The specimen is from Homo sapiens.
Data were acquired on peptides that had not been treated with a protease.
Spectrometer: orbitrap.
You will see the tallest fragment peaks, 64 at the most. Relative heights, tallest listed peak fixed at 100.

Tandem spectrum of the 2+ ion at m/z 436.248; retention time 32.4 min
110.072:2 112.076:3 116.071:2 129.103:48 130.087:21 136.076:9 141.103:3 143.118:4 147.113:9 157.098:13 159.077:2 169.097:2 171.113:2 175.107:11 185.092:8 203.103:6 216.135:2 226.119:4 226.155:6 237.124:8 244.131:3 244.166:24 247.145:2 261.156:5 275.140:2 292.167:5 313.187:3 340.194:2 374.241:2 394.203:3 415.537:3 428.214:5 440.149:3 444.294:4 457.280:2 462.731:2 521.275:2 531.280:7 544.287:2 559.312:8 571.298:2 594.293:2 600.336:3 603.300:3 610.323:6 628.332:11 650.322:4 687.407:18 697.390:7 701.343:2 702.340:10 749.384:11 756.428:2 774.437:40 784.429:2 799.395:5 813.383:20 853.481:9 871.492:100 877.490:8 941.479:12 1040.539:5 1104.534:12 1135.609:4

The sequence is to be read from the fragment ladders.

The 2+ precursor ion, m/z 436.248, has neutral mass 870.481 Da.

y ladder, read from the C-terminal end, beginning with water plus a proton (19.018):
y1 147.113: +128.095 = K
y2 244.166: +97.053 = P
y(n) 559.312: +315.146 = a gap (residues unknown)
y(n) 687.407: +128.095 = K
y(n) 774.437: +87.030 = S
From the last y ion up to MH+: 97.05 = P

b ions read from the N-terminal end; the starting point is a proton (1.007):
b2 185.092: +184.085 = a gap consistent with P + S
b3 313.187: +128.095 = K
b4 428.214: +115.027 = D
b6 628.332: +200.118 = a gap consistent with L/I + S, or T + V
From: last b ion; to: whole peptide (MH+ - H2O); difference: 225.15 = a gap consistent with K + P

Partial sequence: PSKD[200.118 Da]PK.

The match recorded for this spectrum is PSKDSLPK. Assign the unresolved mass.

SL weighs 200.116, for the gap of 200.118.
Its calculated mass is 870.481 Da, and the precursor gives 870.481.

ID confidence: 0.99
Interpreted peaks:
147.11: y1
244.17: y2
559.31: y5
687.41: y6
774.44: y7
185.09: b2
313.19: b3
428.21: b4
628.33: b6
129.10: y1-H2O
130.09: y1-NH3
226.16: y2-H2O
756.43: y7-H2O
610.32: b6-H2O
157.10: a2
600.34: a6
871.49: prec
Probable co-eluting peptide: TTYKYEM[+15.9949]INK, charge 3, m/z 436.22; its peaks: b2 203.10, y2 261.16, y3 374.24, y4 521.28, y5 650.32, y6 813.38, y7 941.48